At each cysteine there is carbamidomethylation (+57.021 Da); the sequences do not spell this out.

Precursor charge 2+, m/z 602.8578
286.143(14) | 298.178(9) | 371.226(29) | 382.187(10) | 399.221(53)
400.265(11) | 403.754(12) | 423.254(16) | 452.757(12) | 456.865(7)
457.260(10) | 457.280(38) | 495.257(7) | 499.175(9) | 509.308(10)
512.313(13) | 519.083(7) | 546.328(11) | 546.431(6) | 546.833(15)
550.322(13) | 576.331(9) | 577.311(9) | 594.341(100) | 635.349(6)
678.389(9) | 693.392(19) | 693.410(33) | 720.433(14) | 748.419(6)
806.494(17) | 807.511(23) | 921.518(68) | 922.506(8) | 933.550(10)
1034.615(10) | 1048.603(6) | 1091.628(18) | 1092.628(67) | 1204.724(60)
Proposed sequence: IGLDLVHGKPR
Estimated probability: 0.99
PTMs: none; Calculated monoisotopic mass: 1203.7088 Da; Precursor error: -6.4 ppm; Share of listed intensity explained: 57%; Bond coverage: 9 of 10; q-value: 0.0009; Observed mass: 1203.701 Da; Residues whose order the peaks leave open: P10-R11
What each peak is:
371.226	a4
399.221	b4
400.265	y3
403.754	y7(2+)
452.757	y8-NH3(2+)
457.280	y4
512.313	b5
546.328	y10(2+)
546.833	y10(2+) 13C
577.311	y5-NH3
594.341	y5
693.410	y6
806.494	y7
921.518	y8
933.550	b9
1034.615	y9
1091.628	y10

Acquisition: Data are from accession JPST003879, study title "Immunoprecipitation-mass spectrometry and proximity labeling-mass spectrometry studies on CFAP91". Sample species: Mus musculus. Experimental condition: method: nanoLC-MS/MS, timsTOF Pro. The proteins underwent trypsin digestion.